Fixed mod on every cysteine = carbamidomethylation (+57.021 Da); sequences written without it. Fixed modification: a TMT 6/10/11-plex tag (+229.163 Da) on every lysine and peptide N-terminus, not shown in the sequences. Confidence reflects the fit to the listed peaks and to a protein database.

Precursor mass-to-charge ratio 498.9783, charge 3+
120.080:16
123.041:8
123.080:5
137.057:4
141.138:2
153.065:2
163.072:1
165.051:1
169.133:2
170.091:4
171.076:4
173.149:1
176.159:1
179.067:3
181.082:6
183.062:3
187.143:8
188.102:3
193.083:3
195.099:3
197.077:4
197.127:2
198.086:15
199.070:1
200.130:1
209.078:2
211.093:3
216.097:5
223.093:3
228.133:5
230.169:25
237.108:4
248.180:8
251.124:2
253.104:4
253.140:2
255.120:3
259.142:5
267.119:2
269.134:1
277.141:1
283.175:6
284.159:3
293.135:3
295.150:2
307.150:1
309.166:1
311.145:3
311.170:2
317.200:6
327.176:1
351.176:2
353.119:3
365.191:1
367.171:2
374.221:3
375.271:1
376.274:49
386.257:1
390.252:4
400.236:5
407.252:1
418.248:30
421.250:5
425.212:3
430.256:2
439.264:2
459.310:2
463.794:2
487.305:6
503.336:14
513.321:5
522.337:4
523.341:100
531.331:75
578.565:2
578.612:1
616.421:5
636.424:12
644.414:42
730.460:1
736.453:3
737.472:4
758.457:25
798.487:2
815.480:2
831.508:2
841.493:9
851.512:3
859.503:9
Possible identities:
1. STLINTLFK 99%
Elemental formula: C64[13C]8H121N13[15N]2O18; Calculated mass: 1493.9223 Da; Mass error: -6.2 ppm; Explained intensity: 72%; Backbone bonds with an ion: 8 of 8; Source protein: Septin-9 (Septin9, Q80UG5); Precursor neutral mass: 1493.913 Da
Fragment annotation: y1 at 376.274, y2 at 523.341, y3 at 636.424, y4 at 737.472, y5 at 851.512, b1 at 317.200, b2 at 418.248, b3 at 531.331, b4 at 644.414, b5 at 758.457, b6 at 859.503, b2-18 at 400.236, b3-18 at 513.321, b6-18 at 841.493, a2 at 390.252, a3 at 503.336, a4 at 616.421, a5 at 730.460, a6 at 831.508, internal-NT-28 at 188.102, internal-NT-18 at 198.086, internal-NT at 216.097, internal-IN at 228.133, imm(F) at 120.080, tag ion at 230.169

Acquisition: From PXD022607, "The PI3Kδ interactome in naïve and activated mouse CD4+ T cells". The biological material was derived from Mus musculus. The sample: material: CD4+ T cell blasts; extract: streptavidin affinity purification; mixed: p110δ-AviTag vs control pull-down, unstimulated vs TCR-stimulated. Proteolytic enzyme: trypsin. Run on Q Exactive Plus, fragmented with HCD.